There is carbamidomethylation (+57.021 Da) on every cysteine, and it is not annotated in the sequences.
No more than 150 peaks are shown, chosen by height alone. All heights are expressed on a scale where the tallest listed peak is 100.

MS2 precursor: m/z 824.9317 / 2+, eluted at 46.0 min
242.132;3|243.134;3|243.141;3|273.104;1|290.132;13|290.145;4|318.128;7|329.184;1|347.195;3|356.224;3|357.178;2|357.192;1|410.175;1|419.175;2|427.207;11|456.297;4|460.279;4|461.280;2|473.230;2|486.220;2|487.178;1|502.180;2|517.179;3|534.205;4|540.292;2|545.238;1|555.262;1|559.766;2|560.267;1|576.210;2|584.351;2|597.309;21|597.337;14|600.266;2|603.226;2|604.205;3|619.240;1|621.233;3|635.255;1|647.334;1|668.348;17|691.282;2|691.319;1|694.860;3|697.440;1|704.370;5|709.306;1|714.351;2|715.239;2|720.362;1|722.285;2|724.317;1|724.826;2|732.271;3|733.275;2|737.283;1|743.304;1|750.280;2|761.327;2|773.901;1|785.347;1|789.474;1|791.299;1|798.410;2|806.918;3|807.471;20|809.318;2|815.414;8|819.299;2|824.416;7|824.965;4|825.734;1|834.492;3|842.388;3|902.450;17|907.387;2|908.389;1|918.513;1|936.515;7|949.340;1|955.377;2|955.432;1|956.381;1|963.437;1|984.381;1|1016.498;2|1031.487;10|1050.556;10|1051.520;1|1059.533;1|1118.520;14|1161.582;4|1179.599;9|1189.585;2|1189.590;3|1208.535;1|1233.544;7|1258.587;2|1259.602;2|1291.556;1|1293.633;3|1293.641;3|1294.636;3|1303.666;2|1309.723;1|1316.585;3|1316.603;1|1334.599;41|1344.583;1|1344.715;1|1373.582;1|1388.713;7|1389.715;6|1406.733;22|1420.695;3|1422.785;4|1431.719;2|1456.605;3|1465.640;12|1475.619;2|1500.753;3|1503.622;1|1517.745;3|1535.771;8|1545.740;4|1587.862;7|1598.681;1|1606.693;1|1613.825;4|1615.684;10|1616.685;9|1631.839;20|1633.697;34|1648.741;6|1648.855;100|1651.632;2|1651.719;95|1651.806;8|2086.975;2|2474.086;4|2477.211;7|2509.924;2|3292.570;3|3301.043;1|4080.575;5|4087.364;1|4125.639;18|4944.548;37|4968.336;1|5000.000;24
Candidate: IEINENEPIHLEAK, 0.99
Modified residues: none
Formula: C72H117N19O25
Monoisotopic mass: 1647.8468 Da
Precursor mass error: +1.2 ppm
Residues whose order the peaks leave open: P8-I9, A13-K14
Peak identities: 347.195: y3; 460.279: y4; 597.337: y5; 807.471: y7; 936.515: y8; 1050.556: y9; 1179.599: y10; 1293.641: y11; 647.334: y11^2+; 1406.733: y12; 1535.771: y13; 243.134: b2; 842.388: b7; 1189.585: b10; 1431.719: b12; 329.184: y3-H2O; 918.513: y8-H2O; 1161.582: y10-H2O; 1388.713: y12-H2O; 694.860: y12-H2O^2+; 1517.745: y13-H2O; 1648.855: prec; 461.280: y4 13C; 1294.636: y11 13C; 1389.715: y12-H2O 13C

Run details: Source organism: Adineta vaga. Experimental condition: material: whole animal soluble protein extract. The digest was prepared with trypsin. MS/MS acquired on timsTOF Pro.